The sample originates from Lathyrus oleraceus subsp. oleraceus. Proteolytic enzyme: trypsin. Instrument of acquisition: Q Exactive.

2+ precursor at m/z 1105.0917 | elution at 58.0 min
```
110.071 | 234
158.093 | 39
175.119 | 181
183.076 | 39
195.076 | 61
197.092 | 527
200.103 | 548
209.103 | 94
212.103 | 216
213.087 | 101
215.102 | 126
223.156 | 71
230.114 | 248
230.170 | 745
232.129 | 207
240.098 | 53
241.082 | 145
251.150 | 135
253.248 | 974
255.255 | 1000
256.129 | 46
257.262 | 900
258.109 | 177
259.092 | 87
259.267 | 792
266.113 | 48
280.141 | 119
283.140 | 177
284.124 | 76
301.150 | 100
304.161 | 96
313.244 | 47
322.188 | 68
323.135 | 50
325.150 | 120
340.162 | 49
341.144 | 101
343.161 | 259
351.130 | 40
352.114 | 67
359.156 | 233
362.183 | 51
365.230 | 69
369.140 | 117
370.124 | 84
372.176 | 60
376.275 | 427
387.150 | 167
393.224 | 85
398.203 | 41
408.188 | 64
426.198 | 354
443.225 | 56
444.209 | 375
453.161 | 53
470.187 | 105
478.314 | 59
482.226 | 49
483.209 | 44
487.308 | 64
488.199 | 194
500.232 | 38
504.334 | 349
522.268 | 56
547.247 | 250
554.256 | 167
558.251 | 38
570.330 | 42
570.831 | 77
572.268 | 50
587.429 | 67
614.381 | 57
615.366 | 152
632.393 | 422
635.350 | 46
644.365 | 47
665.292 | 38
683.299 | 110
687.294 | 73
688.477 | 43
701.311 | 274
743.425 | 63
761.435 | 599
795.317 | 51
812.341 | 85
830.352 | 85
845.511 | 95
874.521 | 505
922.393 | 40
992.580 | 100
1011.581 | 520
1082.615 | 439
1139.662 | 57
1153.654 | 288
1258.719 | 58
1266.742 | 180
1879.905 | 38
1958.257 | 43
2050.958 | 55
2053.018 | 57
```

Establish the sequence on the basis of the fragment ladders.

The precursor ion at m/z 1105.0917 carries charge 2+, so its neutral mass is 2208.169 Da.

We read the y series from the C-terminus, starting from water plus a proton (19.018):
y1 376.275: +357.257 = K(+229.16)
y2 504.334: +128.059 = Q
y3 632.393: +128.059 = Q
y4 761.435: +129.042 = E
y5 874.521: +113.086 = L/I
y6 1011.581: +137.060 = H
y7 1082.615: +71.034 = A
y8 1153.654: +71.039 = A
y9 1266.742: +113.088 = L/I
Last y ion to MH+: 942.43 = an unresolved gap

For the b series, read from the N-terminus and start from a proton (1.007):
b2 215.102: +214.095 = possibly D + V
b3 343.161: +128.059 = Q
b4 444.209: +101.048 = T
b5 572.268: +128.059 = Q
b6 701.311: +129.043 = E
b7 830.352: +129.041 = E

Between the cleavages of b 830.352 and y 1266.742, by the precursor mass: 113.09 = L/I

Result: <214.095>QTQEELLAAHLEQQK[+229.1629], incomplete where a mass is shown. Mass does not tell L from I, so L stands for either.

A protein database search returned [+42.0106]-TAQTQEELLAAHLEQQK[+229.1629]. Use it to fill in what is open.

214.095 Da is [+42.0106]-TA, whose residues add up to 214.095.
Whole peptide: calculated 2208.159 Da, measured 2208.169.

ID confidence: 0.99
Peaks accounted for: 376.275 y1 +K[+229.1629], 504.334 y2 +Q, 632.393 y3 +Q, 761.435 y4 +E, 874.521 y5 +L, 1011.581 y6 +H, 1082.615 y7 +A, 1153.654 y8 +A, 1266.742 y9 +L, 215.102 b2 +[+42.0106]-TA, 343.161 b3 +Q, 444.209 b4 +T, 572.268 b5 +Q, 701.311 b6 +E, 830.352 b7 +E, 487.308 y2-NH3, 614.381 y3-H2O, 615.366 y3-NH3, 743.425 y4-H2O, 197.092 b2-H2O, 325.150 b3-H2O, 426.198 b4-H2O, 554.256 b5-H2O, 683.299 b6-H2O, 812.341 b7-H2O, 280.141 int AAH, 283.140 int AQT-H2O, 301.150 int AQT, 322.188 int AHL, 341.144 int TQE-H2O, 359.156 int TQE, 369.140 int QEE-H2O, 372.176 int EEL, 387.150 int QEE, 393.224 int LAAH, 488.199 int TQEE, 500.232 int QEEL, 110.071 Imm-H, 230.170 intact tag